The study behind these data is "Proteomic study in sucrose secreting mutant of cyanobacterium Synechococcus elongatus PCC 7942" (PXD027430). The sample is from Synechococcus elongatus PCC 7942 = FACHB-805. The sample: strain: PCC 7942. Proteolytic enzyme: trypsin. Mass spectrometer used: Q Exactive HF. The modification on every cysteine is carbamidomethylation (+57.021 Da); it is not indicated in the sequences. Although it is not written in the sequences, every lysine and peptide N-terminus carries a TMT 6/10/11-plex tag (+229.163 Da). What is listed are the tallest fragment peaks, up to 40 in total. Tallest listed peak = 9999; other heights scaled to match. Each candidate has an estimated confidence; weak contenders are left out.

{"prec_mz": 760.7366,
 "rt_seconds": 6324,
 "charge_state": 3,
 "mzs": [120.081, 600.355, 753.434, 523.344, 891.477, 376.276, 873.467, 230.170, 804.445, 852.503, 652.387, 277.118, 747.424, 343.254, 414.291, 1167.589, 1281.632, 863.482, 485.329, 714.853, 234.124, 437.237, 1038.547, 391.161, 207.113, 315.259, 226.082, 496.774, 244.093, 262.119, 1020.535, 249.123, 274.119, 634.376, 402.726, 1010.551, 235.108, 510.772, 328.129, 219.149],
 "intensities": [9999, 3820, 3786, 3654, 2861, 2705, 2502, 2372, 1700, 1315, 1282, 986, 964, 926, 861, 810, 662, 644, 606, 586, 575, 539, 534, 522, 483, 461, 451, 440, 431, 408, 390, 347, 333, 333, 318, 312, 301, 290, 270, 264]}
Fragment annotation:
  376.276 y1 +K
  523.344 y2 +F
  652.387 y3 +E
  753.434 y4 +T
  852.503 y5 +V
  343.254 b1 +I
  414.291 b2 +A
  485.329 b3 +A
  600.355 b4 +D
  747.424 b5 +F
  804.445 b6 +G
  891.477 b7 +S
  1038.547 b8 +F
  1167.589 b9 +E
  1281.632 b10 +N
  634.376 y3-H2O
  873.467 b7-H2O
  1020.535 b8-H2O
  315.259 a1
  863.482 a7
  1010.551 a8
  207.113 SF-CO internal
  226.082 EN-H2O internal
  234.124 NF-CO internal
  235.108 SF internal
  244.093 EN internal
  249.123 FE-CO internal
  262.119 NF internal
  277.118 FE internal
  391.161 FEN internal
  120.081 imm F
  230.170 whole tag
Top candidate: IAADFGSFENFVTEFK (high)
Modified residues: only the fixed ones | Chemical formula: C102[13C]8H160N20[15N]2O30 | Precursor mass error: -0.0 ppm | Intensity explained: 94% | Bond coverage: 15 of 15